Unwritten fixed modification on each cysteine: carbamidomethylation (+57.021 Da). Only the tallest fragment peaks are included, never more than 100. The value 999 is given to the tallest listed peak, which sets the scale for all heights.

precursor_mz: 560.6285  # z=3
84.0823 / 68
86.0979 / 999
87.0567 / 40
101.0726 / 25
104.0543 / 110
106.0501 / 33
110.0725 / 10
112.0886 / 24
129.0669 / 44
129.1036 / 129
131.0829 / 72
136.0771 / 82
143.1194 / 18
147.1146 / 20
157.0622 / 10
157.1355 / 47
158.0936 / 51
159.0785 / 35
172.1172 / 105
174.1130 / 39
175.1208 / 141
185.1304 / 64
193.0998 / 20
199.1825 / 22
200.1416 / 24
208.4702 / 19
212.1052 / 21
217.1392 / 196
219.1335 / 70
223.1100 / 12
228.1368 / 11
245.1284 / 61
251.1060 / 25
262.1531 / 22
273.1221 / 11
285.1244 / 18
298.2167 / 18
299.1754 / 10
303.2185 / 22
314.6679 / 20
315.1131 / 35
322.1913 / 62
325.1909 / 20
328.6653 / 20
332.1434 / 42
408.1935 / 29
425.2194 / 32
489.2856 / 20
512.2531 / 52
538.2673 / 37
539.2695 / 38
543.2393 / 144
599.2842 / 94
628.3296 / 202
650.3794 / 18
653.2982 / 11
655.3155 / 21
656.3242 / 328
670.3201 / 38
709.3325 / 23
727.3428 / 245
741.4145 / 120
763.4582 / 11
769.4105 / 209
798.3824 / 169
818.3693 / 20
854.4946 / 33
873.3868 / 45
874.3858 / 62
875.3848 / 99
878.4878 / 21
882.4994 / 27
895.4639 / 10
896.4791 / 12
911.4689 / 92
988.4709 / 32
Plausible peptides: not identified

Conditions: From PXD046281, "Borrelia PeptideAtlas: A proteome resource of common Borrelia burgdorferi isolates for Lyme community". Taxonomy: Borreliella burgdorferi. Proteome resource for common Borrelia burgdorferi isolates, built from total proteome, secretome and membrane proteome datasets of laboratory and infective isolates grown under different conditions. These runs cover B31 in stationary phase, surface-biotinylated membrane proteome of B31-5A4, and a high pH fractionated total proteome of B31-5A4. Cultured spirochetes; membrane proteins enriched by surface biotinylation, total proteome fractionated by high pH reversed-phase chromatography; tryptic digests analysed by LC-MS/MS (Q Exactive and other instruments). Sample conditions: strain: B31; time: stationary phase; method: Q Exactive.